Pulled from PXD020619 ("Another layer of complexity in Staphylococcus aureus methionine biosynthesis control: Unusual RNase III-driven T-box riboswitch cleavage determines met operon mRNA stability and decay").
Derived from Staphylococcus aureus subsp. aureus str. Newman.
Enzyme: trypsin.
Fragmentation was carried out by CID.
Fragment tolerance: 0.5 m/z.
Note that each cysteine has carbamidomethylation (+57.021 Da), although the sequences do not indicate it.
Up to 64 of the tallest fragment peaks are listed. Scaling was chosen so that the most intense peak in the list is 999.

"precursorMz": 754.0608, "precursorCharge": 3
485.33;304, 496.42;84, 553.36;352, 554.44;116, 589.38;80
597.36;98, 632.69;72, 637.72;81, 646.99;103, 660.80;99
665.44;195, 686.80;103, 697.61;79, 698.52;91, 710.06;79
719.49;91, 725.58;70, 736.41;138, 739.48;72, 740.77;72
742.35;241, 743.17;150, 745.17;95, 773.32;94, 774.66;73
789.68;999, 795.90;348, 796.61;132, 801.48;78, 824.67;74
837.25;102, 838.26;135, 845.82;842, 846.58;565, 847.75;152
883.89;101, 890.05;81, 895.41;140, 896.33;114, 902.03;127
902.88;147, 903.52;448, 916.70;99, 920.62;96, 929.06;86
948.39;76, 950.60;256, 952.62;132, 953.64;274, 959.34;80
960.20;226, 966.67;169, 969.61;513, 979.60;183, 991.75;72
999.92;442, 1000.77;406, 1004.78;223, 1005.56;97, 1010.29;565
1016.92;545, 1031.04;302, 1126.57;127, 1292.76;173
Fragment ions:
1126.57 y(9)
740.77 y(12) 2+
789.68 y(13) 2+
845.82 y(14) 2+
895.41 y(15) 2+
952.62 y(16) 2+
1010.29 y(17) 2+
929.06 b(16) 2+
979.60 b(17) 2+
665.44 b(6)-H2O
ID: QIDNVIPQLIMEMTTETKR (confidence 90%)
Modifications: none
Molecular formula: C96H166N26O32S2
Calculated mass: 2259.1603 Da
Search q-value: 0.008
From protein: Inositol monophosphatase family protein (NWMN_2212, A0A0H3KA34)
Protein positions: 19-37
Observed mass: 2259.161 Da
Stretches of unproven order: Q1-I2, Q8-I10, M11-E16, K18-R19